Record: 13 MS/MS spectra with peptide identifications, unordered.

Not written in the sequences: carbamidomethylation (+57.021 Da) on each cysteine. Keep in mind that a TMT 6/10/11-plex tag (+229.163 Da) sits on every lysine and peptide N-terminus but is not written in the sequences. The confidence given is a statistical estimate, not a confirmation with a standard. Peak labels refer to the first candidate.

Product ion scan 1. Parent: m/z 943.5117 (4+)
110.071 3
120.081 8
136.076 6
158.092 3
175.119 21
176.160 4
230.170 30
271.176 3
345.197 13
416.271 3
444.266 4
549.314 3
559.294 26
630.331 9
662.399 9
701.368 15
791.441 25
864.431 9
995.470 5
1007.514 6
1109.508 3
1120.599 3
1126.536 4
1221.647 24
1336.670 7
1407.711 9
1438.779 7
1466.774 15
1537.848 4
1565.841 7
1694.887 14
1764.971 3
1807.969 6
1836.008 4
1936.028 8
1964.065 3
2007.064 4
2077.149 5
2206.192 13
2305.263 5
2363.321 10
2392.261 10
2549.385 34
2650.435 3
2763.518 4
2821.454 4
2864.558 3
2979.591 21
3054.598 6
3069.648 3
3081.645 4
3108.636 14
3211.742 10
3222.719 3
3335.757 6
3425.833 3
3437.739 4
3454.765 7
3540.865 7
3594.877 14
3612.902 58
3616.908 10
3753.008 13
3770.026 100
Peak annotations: 175.119 y1 | 549.314 y4 | 662.399 y5 | 791.441 y6 | 1007.514 y8 | 1120.599 y9 | 1221.647 y10 | 1336.670 y11 | 1407.711 y12 | 1764.971 y13 | 1836.008 y14 | 1964.065 y15 | 2077.149 y16 | 2206.192 y17 | 2305.263 y18 | 345.197 b1 | 444.266 b2 | 559.294 b3 | 630.331 b4 | 701.368 b5 | 864.431 b6 | 995.470 b7 | 1109.508 b8 | 1466.774 b9 | 1565.841 b10 | 1694.887 b11 | 1807.969 b12 | 1936.028 b13 | 2007.064 b14 | 3222.719 b23 | 158.092 y1-NH3 | 271.176 y2-NH3 | 416.271 a2 | 1438.779 a9 | 1537.848 a10 | 120.081 immonium F | 136.076 immonium Y | 230.170 cleaved tag
Assignment: DVDAAYMNKVELQAKADTLTDEINFLR
P(correct): 99%
Runners-up: -

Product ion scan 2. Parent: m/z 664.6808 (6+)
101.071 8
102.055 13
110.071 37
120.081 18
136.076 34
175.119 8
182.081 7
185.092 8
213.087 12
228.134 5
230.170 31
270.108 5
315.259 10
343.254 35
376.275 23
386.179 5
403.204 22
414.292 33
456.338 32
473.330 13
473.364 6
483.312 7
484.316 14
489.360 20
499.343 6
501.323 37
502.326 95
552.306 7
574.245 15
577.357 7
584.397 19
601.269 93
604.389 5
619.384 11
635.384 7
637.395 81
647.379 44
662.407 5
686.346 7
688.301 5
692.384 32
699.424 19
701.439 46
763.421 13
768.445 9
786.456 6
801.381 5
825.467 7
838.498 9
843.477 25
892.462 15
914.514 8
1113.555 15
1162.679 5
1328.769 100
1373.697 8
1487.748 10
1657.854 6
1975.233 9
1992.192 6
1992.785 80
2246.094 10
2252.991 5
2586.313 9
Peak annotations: 376.275 y1 | 489.360 y2 | 604.389 y3 | 701.439 y4 | 838.498 y5 | 1113.555 y7 | 1373.697 y9 | 1487.748 y10 | 1657.854 y12 | 2246.094 y17 | 2586.313 y20 | 343.254 b1 | 456.338 b2 | 584.397 b3 | 699.424 b4 | 786.456 b5 | 843.477 b6 | 914.514 b7 | 768.445 b5-H2O | 825.467 b6-H2O | 315.259 a1 | 270.108 internal PDG | 101.071 immonium Q | 102.055 immonium E | 110.071 immonium H | 120.081 immonium F | 230.170 cleaved tag
Assignment: LLQDSGAPDGTLNIIHGQHEAVNFICDHPDIK
P(correct): 99%
Runners-up: -

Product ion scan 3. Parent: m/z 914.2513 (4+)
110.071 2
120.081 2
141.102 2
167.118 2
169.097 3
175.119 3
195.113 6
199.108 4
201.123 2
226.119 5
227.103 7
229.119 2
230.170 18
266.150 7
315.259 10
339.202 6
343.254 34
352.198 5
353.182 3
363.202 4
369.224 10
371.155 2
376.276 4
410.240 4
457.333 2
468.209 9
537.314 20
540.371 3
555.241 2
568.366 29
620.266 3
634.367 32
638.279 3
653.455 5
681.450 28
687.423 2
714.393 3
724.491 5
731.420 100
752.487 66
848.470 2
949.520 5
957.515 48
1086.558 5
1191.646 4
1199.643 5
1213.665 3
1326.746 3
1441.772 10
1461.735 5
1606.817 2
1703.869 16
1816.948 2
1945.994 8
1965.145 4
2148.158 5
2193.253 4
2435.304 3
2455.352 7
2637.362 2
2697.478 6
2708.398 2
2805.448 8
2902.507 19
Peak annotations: 175.119 y1 | 369.224 y3 | 537.314 y5 | 634.367 y6 | 731.420 y7 | 957.515 y9 | 1086.558 y10 | 1199.643 y11 | 1461.735 y13 | 2148.158 y17 | 2435.304 y20 | 2637.362 y22 | 2708.398 y23 | 2805.448 y24 | 2902.507 y25 | 343.254 b1 | 568.366 b3 | 681.450 b4 | 752.487 b5 | 1965.145 b15 | 2193.253 b17 | 2455.352 b19 | 2697.478 b21 | 352.198 y3-NH3 | 714.393 y7-NH3 | 315.259 a1 | 540.371 a3 | 653.455 a4 | 724.491 a5 | 141.102 internal AP-CO | 167.118 internal PP-CO | 169.097 internal AP | 195.113 internal PP | 199.108 internal EP-CO | 201.123 internal TV | 226.119 internal PQ | 227.103 internal EP | 229.119 internal LD | 266.150 internal APP | 339.202 internal PQL | 353.182 internal PPAS | 363.202 internal PPPA | 371.155 internal PASD | 410.240 internal PQLA | 468.209 internal PPASD | 555.241 internal PPASDS | 687.423 internal TKLD | 120.081 immonium F | 230.170 cleaved tag
Assignment: IPQLAPPASDSTVTKLDFDLEPEPPPAPPR
P(correct): 99%
Runners-up: -

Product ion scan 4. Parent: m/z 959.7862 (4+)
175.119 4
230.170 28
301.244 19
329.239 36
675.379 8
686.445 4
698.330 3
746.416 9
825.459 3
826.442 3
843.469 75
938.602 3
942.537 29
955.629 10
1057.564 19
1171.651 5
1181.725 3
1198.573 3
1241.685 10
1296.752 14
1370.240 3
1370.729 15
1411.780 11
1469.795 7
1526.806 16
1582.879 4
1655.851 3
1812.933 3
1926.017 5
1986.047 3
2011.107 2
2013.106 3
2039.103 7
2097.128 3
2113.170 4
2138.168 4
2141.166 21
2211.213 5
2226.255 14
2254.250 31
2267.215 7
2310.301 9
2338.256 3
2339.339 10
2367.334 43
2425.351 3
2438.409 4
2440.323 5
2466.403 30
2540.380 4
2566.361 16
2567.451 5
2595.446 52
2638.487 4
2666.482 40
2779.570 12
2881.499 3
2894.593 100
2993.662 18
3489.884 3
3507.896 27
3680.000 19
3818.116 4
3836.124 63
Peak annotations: 175.119 y1 | 675.379 y7 | 746.416 y8 | 843.469 y9 | 942.537 y10 | 1057.564 y11 | 1241.685 y13 | 1370.729 y14 | 1469.795 y15 | 1582.879 y16 | 2425.351 y21 | 2540.380 y22 | 2881.499 y25 | 3507.896 y30 | 329.239 b1 | 686.445 b4 | 955.629 b6 | 1181.725 b8 | 1296.752 b9 | 1411.780 b10 | 1526.806 b11 | 1655.851 b12 | 2013.106 b13 | 2141.166 b14 | 2254.250 b15 | 2367.334 b16 | 2466.403 b17 | 2595.446 b18 | 2666.482 b19 | 2779.570 b20 | 2894.593 b21 | 2993.662 b22 | 825.459 y9-H2O | 826.442 y9-NH3 | 3489.884 y30-H2O | 938.602 b6-NH3 | 301.244 a1 | 2113.170 a14 | 2226.255 a15 | 2339.339 a16 | 2438.409 a17 | 2567.451 a18 | 2638.487 a19 | 3836.124 precursor | 230.170 cleaved tag
Assignment: VPLFIRPEDDDEKQLLVEAIDVPAGTATLGR
P(correct): 99%
Runners-up: -

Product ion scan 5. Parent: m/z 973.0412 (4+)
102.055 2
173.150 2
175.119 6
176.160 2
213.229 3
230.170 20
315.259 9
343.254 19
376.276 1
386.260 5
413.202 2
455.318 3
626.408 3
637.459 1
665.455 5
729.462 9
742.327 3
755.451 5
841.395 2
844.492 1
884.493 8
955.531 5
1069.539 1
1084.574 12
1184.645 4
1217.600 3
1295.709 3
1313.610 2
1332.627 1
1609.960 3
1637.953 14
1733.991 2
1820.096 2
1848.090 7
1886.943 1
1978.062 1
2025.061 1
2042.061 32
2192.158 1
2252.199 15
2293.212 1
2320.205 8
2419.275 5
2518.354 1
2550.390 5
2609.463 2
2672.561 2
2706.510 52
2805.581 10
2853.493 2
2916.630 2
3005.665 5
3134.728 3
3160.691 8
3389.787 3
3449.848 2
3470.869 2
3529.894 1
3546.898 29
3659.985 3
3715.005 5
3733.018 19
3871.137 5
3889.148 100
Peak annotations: 175.119 y1 | 729.462 y6 | 844.492 y7 | 1217.600 y10 | 1332.627 y11 | 2042.061 y16 | 2252.199 y18 | 2609.463 y19 | 2706.510 y20 | 2805.581 y21 | 3005.665 y23 | 3134.728 y24 | 3449.848 y27 | 3546.898 y28 | 343.254 b1 | 626.408 b4 | 755.451 b5 | 884.493 b6 | 955.531 b7 | 1084.574 b8 | 1637.953 b11 | 1848.090 b13 | 2672.561 b19 | 2916.630 b21 | 3160.691 b23 | 3715.005 b28 | 3529.894 y28-NH3 | 3470.869 b26-H2O | 315.259 a1 | 1609.960 a11 | 1820.096 a13 | 3889.148 precursor | 413.202 internal PSVE | 455.318 internal PK | 665.455 internal PKPL | 102.055 immonium E | 230.170 cleaved tag
Assignment: LPSVEEAEVPKPLPPASKDEDEDIQSILR
P(correct): 99%
Runners-up: -

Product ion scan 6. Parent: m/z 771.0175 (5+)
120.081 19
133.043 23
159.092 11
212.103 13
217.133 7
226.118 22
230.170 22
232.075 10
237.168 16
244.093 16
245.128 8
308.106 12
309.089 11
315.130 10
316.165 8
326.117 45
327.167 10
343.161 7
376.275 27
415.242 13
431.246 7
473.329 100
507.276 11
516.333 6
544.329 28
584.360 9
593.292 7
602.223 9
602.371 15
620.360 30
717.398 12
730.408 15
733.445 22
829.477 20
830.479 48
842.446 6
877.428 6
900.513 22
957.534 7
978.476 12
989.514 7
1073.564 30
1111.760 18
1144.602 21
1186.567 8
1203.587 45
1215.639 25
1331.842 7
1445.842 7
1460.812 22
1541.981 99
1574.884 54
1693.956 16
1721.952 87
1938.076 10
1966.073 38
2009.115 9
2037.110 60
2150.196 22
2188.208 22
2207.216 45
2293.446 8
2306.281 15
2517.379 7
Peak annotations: 376.275 y1 | 473.329 y2 | 237.168 y2^2 | 602.371 y3 | 717.398 y4 | 877.428 y5 | 978.476 y6 | 1203.587 y8 | 507.276 b2 | 620.360 b3 | 733.445 b4 | 1445.842 b8 | 1574.884 b9 | 1721.952 b10 | 1966.073 b12 | 2037.110 b13 | 2150.196 b14 | 2207.216 b15 | 2306.281 b16 | 584.360 y3-H2O | 1186.567 y8-NH3 | 593.292 y8-H2O^2 | 2517.379 b18-H2O | 1693.956 a10 | 1938.076 a12 | 2009.115 a13 | 217.133 internal FP-CO | 226.118 internal PQ | 245.128 internal FP | 316.165 internal PFA | 327.167 internal PQT | 602.223 internal PQTCD | 842.446 internal PEKEE | 989.514 internal PEKEEF | 120.081 immonium F | 133.043 immonium C(cam) | 230.170 cleaved tag
Assignment: YNILPEKEEFPFALGVQTLPQTCDEPK
P(correct): 99%
Runners-up: -

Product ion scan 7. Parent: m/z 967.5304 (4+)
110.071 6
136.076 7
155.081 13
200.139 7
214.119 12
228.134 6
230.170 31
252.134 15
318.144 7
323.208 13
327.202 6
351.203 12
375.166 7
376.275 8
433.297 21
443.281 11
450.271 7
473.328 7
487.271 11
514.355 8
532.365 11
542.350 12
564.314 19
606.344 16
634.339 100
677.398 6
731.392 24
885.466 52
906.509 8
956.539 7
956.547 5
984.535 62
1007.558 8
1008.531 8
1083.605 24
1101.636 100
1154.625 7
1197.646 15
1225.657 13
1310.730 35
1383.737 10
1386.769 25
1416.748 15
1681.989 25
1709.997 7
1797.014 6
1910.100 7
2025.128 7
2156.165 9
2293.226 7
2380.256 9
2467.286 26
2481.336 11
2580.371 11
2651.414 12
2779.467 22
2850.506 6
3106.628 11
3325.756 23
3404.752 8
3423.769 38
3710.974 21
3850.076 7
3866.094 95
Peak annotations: 376.275 y1 | 473.328 y2 | 1101.636 y7 | 1386.769 y10 | 3325.756 y25 | 885.466 y27^4 | 443.281 b2 | 542.350 b3 | 1709.997 b12 | 2481.336 b18 | 1383.737 b21^2 | 514.355 a3 | 1681.989 a12 | 230.170 cleaved tag
Assignment: VNVPGSQAQLKEVWEELDGLDPNRFNPK
P(correct): 90%
Runners-up: -

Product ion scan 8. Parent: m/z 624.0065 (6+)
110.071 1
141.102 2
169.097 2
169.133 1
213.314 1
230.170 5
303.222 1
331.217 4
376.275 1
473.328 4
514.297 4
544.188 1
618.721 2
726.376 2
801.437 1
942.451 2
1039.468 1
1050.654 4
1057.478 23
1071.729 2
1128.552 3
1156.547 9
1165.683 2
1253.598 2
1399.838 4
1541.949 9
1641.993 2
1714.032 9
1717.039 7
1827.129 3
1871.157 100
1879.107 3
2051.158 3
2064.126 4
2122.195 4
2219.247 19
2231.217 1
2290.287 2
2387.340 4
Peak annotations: 376.275 y1 | 1050.654 y5 | 1165.683 y6 | 1879.107 y10 | 2051.158 y12 | 2122.195 y13 | 2219.247 y14 | 2290.287 y15 | 2387.340 y16 | 514.297 b2 | 726.376 b4 | 942.451 b6 | 1057.478 b7 | 1156.547 b8 | 1253.598 b9 | 1039.468 b7-H2O | 1128.552 a8 | 544.188 internal PDTDD | 110.071 immonium H | 230.170 cleaved tag
Assignment: FHPDTDDVPVPAPAGDQKEVDTSEKK
P(correct): 99%
Runners-up: -

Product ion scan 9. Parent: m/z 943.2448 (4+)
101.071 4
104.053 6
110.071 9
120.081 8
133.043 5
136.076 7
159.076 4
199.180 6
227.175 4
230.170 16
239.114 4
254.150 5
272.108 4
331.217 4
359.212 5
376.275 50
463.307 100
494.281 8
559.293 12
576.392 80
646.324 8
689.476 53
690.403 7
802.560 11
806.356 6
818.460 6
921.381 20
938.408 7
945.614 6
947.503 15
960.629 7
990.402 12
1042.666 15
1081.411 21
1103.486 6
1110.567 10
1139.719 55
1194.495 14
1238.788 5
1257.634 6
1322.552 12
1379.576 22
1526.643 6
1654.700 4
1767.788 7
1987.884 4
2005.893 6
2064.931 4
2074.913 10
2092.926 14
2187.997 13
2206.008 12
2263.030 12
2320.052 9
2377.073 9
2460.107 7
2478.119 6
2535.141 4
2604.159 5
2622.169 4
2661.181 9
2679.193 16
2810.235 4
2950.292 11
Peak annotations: 376.275 y1 | 945.614 y4 | 1042.666 y5 | 1139.719 y6 | 1238.788 y7 | 331.217 b1 | 494.281 b2 | 690.403 b4 | 818.460 b5 | 947.503 b6 | 1110.567 b7 | 1257.634 b8 | 101.071 immonium Q | 104.053 immonium M | 110.071 immonium H | 120.081 immonium F | 133.043 immonium C(cam) | 136.076 immonium Y | 230.170 cleaved tag
Assignment: TYPVQEYFLEDCIQMTHFVPPPKDK
P(correct): 99%
Runners-up: -

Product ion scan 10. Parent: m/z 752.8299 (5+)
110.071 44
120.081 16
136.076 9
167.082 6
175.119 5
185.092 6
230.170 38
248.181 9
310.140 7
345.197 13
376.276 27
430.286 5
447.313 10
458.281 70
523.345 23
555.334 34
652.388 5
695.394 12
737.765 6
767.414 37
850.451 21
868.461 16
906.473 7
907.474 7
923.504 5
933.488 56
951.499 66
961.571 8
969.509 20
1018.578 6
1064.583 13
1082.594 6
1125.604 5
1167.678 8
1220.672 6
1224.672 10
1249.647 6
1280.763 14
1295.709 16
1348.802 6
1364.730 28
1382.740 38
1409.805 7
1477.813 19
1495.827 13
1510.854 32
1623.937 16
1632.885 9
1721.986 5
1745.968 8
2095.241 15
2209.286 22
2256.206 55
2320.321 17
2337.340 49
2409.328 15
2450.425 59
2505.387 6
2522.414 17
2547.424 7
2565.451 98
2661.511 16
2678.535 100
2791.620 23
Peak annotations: 376.276 y1 | 523.345 y2 | 695.394 y4 | 1167.678 y6 | 1280.763 y7 | 1409.805 y8 | 1510.854 y9 | 1623.937 y10 | 2095.241 y12 | 2209.286 y13 | 2337.340 y14 | 2450.425 y15 | 2565.451 y16 | 2678.535 y17 | 2791.620 y18 | 345.197 b1 | 458.281 b2 | 555.334 b3 | 652.388 b4 | 767.414 b5 | 868.461 b6 | 969.509 b7 | 1082.594 b8 | 2320.321 y14-NH3 | 2547.424 y16-H2O | 2661.511 y17-NH3 | 850.451 b6-H2O | 951.499 b7-H2O | 1064.583 b8-H2O | 430.286 a2 | 310.140 internal PPD | 120.081 immonium F | 230.170 cleaved tag
Assignment: DLPPDTTLLDLQNNKITEIKDGDFK
P(correct): 99%
Runners-up: -

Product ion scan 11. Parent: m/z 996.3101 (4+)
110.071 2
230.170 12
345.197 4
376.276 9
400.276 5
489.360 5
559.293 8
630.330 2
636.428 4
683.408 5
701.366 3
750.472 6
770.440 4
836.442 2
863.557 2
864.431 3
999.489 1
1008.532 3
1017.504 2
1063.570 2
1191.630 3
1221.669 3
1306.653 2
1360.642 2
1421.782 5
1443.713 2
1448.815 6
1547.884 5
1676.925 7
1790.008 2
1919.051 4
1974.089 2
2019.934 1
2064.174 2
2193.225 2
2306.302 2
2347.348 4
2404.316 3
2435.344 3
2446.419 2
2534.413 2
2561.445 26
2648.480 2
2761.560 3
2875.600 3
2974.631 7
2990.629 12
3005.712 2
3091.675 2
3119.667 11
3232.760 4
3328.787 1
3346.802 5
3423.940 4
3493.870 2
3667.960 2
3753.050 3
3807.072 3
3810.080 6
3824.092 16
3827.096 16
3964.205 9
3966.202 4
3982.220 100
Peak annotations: 376.276 y1 | 489.360 y2 | 636.428 y3 | 750.472 y4 | 863.557 y5 | 1221.669 y8 | 1421.782 y10 | 2064.174 y14 | 2193.225 y15 | 2306.302 y16 | 2435.344 y17 | 2534.413 y18 | 3005.712 y20 | 3423.940 y24 | 345.197 b1 | 559.293 b3 | 630.330 b4 | 701.366 b5 | 864.431 b6 | 1448.815 b9 | 1547.884 b10 | 1676.925 b11 | 1790.008 b12 | 1919.051 b13 | 2347.348 b15 | 2446.419 b16 | 2561.445 b17 | 2648.480 b18 | 2761.560 b19 | 2875.600 b20 | 2990.629 b21 | 3119.667 b22 | 3232.760 b23 | 3346.802 b24 | 3493.870 b25 | 3328.787 b24-H2O | 3091.675 a22 | 3982.220 precursor | 230.170 cleaved tag
Assignment: DVDAAYLNKVELEAKVDSLNDEINFLK
P(correct): 99%
Runners-up: -

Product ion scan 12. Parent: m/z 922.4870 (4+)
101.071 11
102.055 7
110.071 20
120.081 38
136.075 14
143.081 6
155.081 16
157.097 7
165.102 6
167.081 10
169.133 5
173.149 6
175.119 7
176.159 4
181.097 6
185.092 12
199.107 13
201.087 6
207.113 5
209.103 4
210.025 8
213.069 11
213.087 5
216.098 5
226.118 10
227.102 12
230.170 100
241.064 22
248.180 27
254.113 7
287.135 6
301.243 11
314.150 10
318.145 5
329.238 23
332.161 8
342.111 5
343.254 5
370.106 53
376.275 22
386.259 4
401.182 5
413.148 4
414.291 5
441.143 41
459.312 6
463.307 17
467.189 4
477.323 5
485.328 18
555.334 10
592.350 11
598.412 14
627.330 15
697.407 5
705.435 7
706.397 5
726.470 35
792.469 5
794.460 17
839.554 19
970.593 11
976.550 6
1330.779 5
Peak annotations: 376.275 y1 | 463.307 y2 | 592.350 y3 | 705.435 y4 | 792.469 y5 | 976.550 y7 | 343.254 b1 | 414.291 b2 | 485.328 b3 | 598.412 b4 | 726.470 b5 | 839.554 b6 | 970.593 b7 | 287.135 internal ASQ | 101.071 immonium Q | 102.055 immonium E | 230.170 cleaved tag
Assignment: LAALQLMQQNASQLETPSSLENGGPSSLESK
P(correct): 90%
Runners-up: -

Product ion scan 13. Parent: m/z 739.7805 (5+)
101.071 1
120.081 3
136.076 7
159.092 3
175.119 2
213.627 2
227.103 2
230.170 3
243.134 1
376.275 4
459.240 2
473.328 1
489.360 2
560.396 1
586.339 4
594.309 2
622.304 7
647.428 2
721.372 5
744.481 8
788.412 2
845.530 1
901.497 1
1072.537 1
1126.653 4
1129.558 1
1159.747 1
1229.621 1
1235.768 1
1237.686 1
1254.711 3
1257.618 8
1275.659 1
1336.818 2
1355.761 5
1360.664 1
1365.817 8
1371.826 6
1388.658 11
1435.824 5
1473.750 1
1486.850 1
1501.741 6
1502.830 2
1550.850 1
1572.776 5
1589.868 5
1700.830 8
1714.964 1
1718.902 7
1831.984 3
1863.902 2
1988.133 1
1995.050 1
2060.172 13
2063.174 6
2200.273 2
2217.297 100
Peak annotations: 175.119 y1 | 1126.653 y8 | 1254.711 y9 | 1355.761 y10 | 1502.830 y11 | 1589.868 y12 | 1718.902 y13 | 1831.984 y14 | 1995.050 y15 | 1072.537 b8 | 1129.558 b9 | 1257.618 b10 | 1388.658 b11 | 1501.741 b12 | 1572.776 b13 | 1700.830 b14 | 1863.902 b15 | 1237.686 y9-NH3 | 1229.621 a10 | 1360.664 a11 | 1473.750 a12 | 101.071 immonium Q | 120.081 immonium F | 136.076 immonium Y | 230.170 cleaved tag
Assignment: AYAANSHQGQMLAQYIESFTQGSIEAHKR
P(correct): 99%
Runners-up: -

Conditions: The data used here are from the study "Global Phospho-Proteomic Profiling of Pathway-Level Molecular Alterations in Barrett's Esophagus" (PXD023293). organism=Homo sapiens. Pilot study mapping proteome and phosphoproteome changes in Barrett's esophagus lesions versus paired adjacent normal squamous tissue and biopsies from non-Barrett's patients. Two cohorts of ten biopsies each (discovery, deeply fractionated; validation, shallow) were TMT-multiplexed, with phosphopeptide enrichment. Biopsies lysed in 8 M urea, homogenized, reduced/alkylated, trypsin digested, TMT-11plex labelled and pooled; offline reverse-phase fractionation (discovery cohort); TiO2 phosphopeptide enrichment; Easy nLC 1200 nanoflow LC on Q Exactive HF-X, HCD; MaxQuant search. The proteins were cleaved with trypsin. Instrument = Q Exactive HF-X. Note that fragments of known charge are reported as if singly charged.